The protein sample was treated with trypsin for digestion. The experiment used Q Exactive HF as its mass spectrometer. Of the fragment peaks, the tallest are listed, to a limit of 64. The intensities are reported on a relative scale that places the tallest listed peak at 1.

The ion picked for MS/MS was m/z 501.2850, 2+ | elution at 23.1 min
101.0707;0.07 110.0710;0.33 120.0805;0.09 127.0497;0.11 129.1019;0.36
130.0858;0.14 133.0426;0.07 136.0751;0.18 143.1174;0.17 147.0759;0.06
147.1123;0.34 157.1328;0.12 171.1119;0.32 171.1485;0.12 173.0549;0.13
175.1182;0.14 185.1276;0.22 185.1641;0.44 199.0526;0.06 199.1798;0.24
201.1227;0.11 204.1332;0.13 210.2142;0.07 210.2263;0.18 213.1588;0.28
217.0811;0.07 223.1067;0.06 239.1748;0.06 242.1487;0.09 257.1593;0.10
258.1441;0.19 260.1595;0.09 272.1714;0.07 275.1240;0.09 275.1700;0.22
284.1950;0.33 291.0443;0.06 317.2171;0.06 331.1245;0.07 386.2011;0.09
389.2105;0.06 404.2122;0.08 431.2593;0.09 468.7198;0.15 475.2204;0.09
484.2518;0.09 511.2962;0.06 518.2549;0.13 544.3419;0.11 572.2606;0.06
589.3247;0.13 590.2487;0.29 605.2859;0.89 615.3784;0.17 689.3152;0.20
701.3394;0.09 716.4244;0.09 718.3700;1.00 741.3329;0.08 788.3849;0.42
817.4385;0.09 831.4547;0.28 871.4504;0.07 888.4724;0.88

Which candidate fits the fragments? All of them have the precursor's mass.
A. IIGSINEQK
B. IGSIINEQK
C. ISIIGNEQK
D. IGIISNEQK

Option D. b and y ions that find a matching peak: 7 for A, 8 for B, 6 for C and 10 for D.

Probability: 99%
Matched peaks: 147.1123 y1; 275.1700 y2; 404.2122 y3; 518.2549 y4; 605.2859 y5; 718.3700 y6; 831.4547 y7; 888.4724 y8; 171.1119 b2; 284.1950 b3; 129.1019 y1-H2O; 130.0858 y1-NH3; 257.1593 y2-H2O; 258.1441 y2-NH3; 386.2011 y3-H2O; 701.3394 y6-NH3; 871.4504 y8-NH3; 143.1174 a2; 201.1227 internal-IS; 331.1245 internal-SNE; 101.0707 imm. Q
Apparently also in the isolation window: GDDTALNGIK, 2+, precursor 502.26. Ions: 173.0549 b2; 317.2171 y3; 431.2593 y4; 544.3419 y5; 615.3784 y6; 716.4244 y7